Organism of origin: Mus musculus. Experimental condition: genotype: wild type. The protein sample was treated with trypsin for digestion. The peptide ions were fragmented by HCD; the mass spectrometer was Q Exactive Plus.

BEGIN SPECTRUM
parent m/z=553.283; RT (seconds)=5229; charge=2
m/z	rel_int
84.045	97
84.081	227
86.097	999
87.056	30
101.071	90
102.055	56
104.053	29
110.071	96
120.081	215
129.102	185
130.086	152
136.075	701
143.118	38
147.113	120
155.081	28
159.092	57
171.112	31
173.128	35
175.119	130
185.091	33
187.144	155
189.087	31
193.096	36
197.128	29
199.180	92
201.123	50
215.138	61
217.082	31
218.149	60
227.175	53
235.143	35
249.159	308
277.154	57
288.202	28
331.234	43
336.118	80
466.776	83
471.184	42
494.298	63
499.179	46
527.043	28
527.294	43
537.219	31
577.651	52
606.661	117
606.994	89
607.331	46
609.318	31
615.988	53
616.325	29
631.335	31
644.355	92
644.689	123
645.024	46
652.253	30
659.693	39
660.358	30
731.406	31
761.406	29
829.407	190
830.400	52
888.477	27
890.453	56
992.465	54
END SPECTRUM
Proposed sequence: LYGYDYLAK, secure
Elemental formula: C54H76N10O15 | Calculated monoisotopic mass: 1104.5492 Da | Share of listed intensity explained: 55% | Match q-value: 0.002
Peak annotations: 84.081 [Imm-K-NH3], 86.097 [Imm-L/I], 129.102 [y1-H2O], 130.086 [y1-NH3], 136.075 [Imm-Y], 147.113 [y1], 201.123 [y2-NH3], 218.149 [y2], 249.159 [a2], 277.154 [b2], 331.234 [y3], 336.118 [internal GYD], 494.298 [y4], 499.179 [internal YGYD], 609.318 [y5], 829.407 [y7], 992.465 [y8]